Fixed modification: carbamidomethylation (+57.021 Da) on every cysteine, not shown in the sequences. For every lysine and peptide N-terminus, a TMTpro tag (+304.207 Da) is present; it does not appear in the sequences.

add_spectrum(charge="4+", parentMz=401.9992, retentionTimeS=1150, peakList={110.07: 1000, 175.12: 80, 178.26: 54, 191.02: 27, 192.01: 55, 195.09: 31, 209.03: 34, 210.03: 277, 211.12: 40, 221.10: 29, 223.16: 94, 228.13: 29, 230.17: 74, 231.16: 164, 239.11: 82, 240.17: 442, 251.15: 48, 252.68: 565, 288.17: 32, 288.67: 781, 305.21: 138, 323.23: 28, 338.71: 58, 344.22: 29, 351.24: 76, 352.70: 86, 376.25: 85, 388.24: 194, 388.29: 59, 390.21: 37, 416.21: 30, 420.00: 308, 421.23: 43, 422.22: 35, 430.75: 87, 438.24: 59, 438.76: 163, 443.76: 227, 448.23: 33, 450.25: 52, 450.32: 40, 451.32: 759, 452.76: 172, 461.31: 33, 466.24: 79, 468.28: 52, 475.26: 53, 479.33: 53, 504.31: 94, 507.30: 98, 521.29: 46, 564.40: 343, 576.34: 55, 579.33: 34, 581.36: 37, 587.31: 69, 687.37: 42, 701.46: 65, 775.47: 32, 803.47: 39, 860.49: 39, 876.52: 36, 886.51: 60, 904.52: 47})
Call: RN[Deamidated]GAVTHIK
How sure: 99%
Other contenders: -
Mods: deamidation on N2
Elemental formula: C58[13C]14H123N17[15N]4O19
Theoretical neutral mass: 1603.9655 Da
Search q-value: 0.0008
Source protein: Tyrosine-protein phosphatase non-receptor type 11 (Ptpn11, P35235)
Taxon: Mus musculus
Stretches of unproven order: G3-A4
Ion assignments: y1 (451.32); y2 (564.40); y3 (701.46); y3^2 (351.24); b1^2 (231.16); b2 (576.34); b2^2 (288.67); b4^2 (352.70); b5 (803.47); b6 (904.52); b6^2 (452.76); b7^2 (521.29); b4-NH3 (687.37); b6-H2O (886.51); b6-H2O^2 (443.76); a5 (775.47); a6 (876.52); internal TH-CO (211.12); internal TH-H2O (221.10); internal HI-CO (223.16); internal GAV (228.13); internal TH (239.11); internal HI (251.15); H immonium (110.07); tag ion (305.21)

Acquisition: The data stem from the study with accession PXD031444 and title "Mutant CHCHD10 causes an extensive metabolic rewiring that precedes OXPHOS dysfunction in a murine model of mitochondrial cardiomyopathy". The sample under study is from Mus musculus. Sample details: material: heart. Digestion was done with trypsin. The mass spectrometer used was Orbitrap Fusion Lumos, with HCD as the fragmentation method.